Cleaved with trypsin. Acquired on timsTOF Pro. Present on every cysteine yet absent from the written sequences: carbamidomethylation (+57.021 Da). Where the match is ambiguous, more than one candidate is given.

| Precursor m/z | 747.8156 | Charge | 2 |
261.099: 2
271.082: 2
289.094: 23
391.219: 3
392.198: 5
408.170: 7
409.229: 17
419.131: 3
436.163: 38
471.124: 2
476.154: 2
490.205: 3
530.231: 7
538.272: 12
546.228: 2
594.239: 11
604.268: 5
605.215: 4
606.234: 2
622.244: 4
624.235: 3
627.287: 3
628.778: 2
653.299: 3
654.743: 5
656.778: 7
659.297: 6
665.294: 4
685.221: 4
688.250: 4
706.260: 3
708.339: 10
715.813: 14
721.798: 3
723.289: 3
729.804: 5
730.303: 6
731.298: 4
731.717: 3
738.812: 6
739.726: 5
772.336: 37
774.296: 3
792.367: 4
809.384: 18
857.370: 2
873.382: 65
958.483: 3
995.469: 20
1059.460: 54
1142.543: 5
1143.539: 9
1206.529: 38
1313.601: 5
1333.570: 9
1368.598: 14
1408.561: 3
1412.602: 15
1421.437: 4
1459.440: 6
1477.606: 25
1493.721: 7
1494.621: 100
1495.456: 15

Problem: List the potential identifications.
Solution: CQFWTSM[Oxidation]EPHR
Estimated confidence: almost certain

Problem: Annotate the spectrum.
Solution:
261.099,a2+
271.082,b2-H2O+
289.094,b2+
391.219,y3-H2O+
392.198,y3-NH3+
408.170,a3+
409.229,y3+
419.131,b3-NH3+
436.163,b3+
530.231,y8++
538.272,y4+
605.215,b4-NH3+
622.244,b4+
706.260,b5-NH3+
708.339,y6-CH4SO+
715.813,parent-CH4SO++
723.289,b5+
738.812,parent-H2O++
772.336,y6+
809.384,y7-CH4SO+
873.382,y7+
995.469,y8-CH4SO+
1059.460,y8+
1206.529,y9+
1494.621,parent+

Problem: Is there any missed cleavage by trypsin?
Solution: No.

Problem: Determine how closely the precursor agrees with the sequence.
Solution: The calculated m/z is 747.8163, so the error is -0.9 ppm.

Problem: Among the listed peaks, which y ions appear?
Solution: y3, y4, y6, y7, y8 and y9.